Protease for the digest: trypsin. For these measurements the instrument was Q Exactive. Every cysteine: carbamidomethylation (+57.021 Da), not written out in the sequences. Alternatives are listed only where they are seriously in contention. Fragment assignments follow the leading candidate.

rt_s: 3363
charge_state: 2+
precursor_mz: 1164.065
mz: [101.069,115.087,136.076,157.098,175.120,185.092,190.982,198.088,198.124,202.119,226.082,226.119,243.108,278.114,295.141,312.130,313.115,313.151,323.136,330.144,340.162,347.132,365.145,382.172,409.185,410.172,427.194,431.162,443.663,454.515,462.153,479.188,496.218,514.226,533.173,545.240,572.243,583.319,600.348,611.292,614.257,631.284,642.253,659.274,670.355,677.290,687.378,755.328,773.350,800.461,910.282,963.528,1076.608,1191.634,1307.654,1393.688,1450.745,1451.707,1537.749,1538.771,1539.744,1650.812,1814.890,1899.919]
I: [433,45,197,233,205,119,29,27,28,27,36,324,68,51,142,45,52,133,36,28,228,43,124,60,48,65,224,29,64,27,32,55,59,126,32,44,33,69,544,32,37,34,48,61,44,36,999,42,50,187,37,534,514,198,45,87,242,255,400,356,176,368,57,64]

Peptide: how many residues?
Residue count: 21.

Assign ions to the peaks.
175.120	y1 +R
600.348	y5
687.378	y6 +S
800.461	y7 +I
963.528	y8 +Y
1076.608	y9 +I
1191.634	y10 +D
1393.688	y12 +SD
1537.749	y14 +SG
185.092	b2 +SP
313.151	b3 +Q
427.194	b4 +N
514.226	b5 +S
677.290	b6 +Y
583.319	y5-NH3
670.355	y6-NH3
295.141	b3-H2O
409.185	b4-H2O
410.172	b4-NH3
496.218	b5-H2O
659.274	b6-H2O
773.350	b7-NH3
157.098	a2
198.124	int(PQ-CO)
226.119	int(PQ)
243.108	int(QN)
340.162	int(PQN)
347.132	int(NSY-H2O)
365.145	int(NSY)
101.069	imm(Q)
136.076	imm(Y)

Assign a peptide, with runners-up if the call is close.
SPQNSYLSGSDDIYISPSQIR 0.99

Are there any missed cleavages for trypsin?
The peptide contains none.

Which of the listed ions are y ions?
y1, y5, y6, y7, y8, y9, y10, y12 and y14.

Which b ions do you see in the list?
b2, b3, b4, b5 and b6.

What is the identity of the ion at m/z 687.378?
That's y6 at m/z 687.378, in other words the last 6 residues (SPSQIR), charge 1+.